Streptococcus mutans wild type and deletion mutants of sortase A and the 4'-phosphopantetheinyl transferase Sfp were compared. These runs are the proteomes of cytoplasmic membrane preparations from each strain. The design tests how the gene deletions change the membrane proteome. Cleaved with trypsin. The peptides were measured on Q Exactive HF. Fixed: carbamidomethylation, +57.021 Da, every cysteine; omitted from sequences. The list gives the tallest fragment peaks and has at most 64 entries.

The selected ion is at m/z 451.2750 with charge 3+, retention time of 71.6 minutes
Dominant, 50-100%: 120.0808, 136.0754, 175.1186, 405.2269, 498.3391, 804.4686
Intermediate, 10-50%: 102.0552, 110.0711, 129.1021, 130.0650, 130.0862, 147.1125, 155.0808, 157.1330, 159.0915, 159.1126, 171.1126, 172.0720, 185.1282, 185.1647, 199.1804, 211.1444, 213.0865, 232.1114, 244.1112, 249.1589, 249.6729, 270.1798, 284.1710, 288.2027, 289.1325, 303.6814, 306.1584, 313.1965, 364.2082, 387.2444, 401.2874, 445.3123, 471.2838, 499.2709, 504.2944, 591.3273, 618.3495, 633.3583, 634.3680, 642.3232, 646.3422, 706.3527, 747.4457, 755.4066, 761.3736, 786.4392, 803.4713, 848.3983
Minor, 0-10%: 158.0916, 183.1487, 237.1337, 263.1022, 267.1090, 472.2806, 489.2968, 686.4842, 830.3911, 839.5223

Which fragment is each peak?
imm. E at 102.0552, imm. H at 110.0711, imm. Y at 136.0754, y1-NH3 at 158.0916, y1 at 175.1186, a2 at 249.1589, y4(2+) at 249.6729, y2 at 288.2027, y3 at 401.2874, y4 at 498.3391, b5 at 642.3232, b6 at 755.4066

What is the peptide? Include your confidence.
YIVHELVPLIR
Confidence in the match: very high
Further peaks fit a co-eluting peptide: RVGWFDSVVMR (3+, m/z 451.23): y2 at 306.1584, b3 at 313.1965, y3 at 405.2269, y4 at 504.2944, y5 at 591.3273, b5 at 646.3422, y6 at 706.3527, b6 at 761.3736, b7 at 848.3983